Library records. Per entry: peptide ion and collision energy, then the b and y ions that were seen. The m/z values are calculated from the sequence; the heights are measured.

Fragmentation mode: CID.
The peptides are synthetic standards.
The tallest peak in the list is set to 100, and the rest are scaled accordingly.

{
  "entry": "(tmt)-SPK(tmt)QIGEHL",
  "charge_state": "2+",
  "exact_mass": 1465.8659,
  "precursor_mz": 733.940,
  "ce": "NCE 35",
  "ions": [[269.16, 10, "y2"], [317.20, 8, "b1"], [398.20, 1, "y3"], [450.29, 4, "b4^2"], [455.22, 7, "y4"], [506.83, 10, "b5^2"], [535.34, 7, "b6^2"], [568.31, 6, "y5"], [575.84, 13, "y8^2"], [599.86, 55, "b7^2"], [668.39, 100, "b8^2"], [696.37, 5, "y6"], [771.51, 4, "b3"], [899.57, 7, "b4"], [1012.66, 11, "b5"], [1069.68, 4, "b6"], [1150.68, 19, "y8"], [1198.72, 21, "b7"]]
}

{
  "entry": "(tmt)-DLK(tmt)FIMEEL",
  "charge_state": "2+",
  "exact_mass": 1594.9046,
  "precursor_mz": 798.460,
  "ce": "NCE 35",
  "ions": [[345.20, 7, "b1"], [458.28, 2, "b2"], [481.81, 16, "b4^2"], [538.35, 18, "b5^2"], [603.87, 23, "b6^2"], [668.39, 100, "b7^2"], [732.91, 66, "b8^2"], [781.38, 15, "y6"], [815.54, 3, "b3"], [962.61, 2, "b4"], [1075.69, 4, "b5"], [1138.64, 1, "y7"], [1206.73, 1, "b6"], [1251.72, 5, "y8"], [1335.77, 1, "b7"]]
}

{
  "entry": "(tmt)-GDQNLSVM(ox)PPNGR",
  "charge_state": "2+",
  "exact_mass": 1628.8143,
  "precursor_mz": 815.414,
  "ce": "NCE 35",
  "ions": [[402.22, 100, "b2"], [540.29, 100, "y5"], [644.32, 25, "b4"], [757.40, 50, "b5"], [786.39, 25, "y7"], [943.50, 50, "b7"], [1090.54, 75, "b8"], [1228.61, 50, "y11"]]
}